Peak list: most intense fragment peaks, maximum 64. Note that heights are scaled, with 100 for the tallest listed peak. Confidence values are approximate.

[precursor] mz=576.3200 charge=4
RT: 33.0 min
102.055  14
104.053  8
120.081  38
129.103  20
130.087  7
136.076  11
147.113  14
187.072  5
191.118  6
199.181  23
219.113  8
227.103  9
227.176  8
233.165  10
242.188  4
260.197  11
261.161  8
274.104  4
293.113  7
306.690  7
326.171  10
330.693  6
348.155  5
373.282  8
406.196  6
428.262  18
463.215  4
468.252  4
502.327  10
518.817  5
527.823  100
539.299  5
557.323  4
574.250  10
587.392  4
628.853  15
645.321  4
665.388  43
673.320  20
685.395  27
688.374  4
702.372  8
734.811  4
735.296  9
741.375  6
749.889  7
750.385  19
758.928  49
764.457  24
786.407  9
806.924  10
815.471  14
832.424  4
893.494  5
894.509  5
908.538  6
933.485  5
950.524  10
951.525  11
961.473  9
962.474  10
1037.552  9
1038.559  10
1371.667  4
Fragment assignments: y1 +K 147.113, y2 +L 260.197, y5 +KQA 587.392, y9++ 527.823, y11++ +SD 628.853, y12++ +L 685.395, y13++ +F 758.928, y14++ +L 815.471, b2 +FA 219.113, b3 +E 348.155, b5 +PE 574.250, b6 +V 673.320, b7 +L 786.407, y1-H2O 129.103, y1-NH3 130.087, y2-H2O 242.188, y9-H2O++ 518.817, a2 191.118, a6 645.321, int EP 227.103, int LF-CO 233.165, int LF 261.161, int PEV 326.171, imm E 102.055, imm F 120.081
Possible identities:
* FAEPEVLFLSDPRVDKQALK [very high]
Modified residues: none
Matched intensity: 54%
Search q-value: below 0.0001
Source protein: Small ribosomal subunit protein uS2 (rps2, Q6LZG2)
Order taken from the database: F1-A2, P4-E5, S10-D11, P12-D15, K16-A18
Probable co-eluting peptide: IIKDSMSGEVYELLK, 3+, precursor 575.65. Ions: b2 227.176, y3 373.282, y4 502.327, y5 665.388, b6 688.374, y6 764.457, b8 832.424, y7 893.494, y8 950.524, b9 961.473, y9 1037.552

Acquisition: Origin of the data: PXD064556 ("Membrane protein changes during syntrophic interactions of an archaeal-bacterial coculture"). Organisms in this study: Nitratidesulfovibrio vulgaris str. Hildenborough and Methanococcus maripaludis S2. Sample conditions: treatment: monoculture; material: whole cells; medium: CCMA medium, anaerobic, 37 °C; time: stationary phase. Enzymatic digestion was performed using trypsin. MS2 spectra: HCD, acquired on Orbitrap Exploris 480.